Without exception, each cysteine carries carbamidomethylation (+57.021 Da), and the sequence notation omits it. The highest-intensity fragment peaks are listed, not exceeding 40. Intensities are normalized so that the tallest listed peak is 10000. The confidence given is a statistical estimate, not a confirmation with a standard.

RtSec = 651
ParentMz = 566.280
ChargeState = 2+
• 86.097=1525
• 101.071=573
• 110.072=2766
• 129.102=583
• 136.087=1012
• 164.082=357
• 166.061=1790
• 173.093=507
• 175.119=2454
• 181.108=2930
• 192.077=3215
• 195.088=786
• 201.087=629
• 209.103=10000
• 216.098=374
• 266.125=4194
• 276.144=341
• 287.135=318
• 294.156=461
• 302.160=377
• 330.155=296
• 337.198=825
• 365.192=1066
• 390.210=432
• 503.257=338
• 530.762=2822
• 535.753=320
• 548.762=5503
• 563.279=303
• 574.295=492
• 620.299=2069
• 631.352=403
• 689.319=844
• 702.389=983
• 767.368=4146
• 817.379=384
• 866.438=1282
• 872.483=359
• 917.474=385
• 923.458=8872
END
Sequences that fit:
- AHGVFGASTER (confidence 0.99)
Calculated monoisotopic mass: 1130.5469 Da
Cleavages seen: 7 of 10
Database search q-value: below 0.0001
Residues whose order the peaks leave open: A7-E10
Assigned peaks: 175.119 is y1 | 563.279 is y5 | 620.299 is y6 | 767.368 is y7 | 866.438 is y8 | 923.458 is y9 | 530.762 is y10^2 | 209.103 is b2 | 266.125 is b3 | 365.192 is b4 | 287.135 is y2-NH3 | 181.108 is a2 | 337.198 is a4 | 195.088 is HG internal | 216.098 is GAS internal | 294.156 is HGV internal | 110.072 is H immonium

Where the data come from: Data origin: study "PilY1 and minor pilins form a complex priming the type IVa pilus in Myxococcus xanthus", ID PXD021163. This one is from Myxococcus xanthus DK 1622. Sample conditions: strain: DK1622 derivative. Proteins were proteolysed with trypsin. Mass spectrometer used: Q Exactive.